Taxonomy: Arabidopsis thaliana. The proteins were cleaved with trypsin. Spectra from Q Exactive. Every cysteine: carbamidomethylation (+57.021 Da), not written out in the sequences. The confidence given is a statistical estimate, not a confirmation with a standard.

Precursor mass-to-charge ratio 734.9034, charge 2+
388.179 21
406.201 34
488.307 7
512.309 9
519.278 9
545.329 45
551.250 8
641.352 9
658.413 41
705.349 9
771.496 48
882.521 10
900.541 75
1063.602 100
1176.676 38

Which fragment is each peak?
y4: 488.307
y5 +G: 545.329
y6 +L: 658.413
y7 +I: 771.496
y8 +E: 900.541
y9 +Y: 1063.602
y10 +L: 1176.676
b3 +EYL: 406.201
y8-H2O: 882.521
b4-H2O: 551.250
internal LYEI: 519.278

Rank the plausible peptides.
EYLYEILGEVIK - 0.99

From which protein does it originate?
2-isopropylmalate synthase 1, chloroplastic (IPMS1, Q9LPR4), residues 242 to 253; it is shared, with other genes numbering 6.

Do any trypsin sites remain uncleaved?
Missed cleavages: none.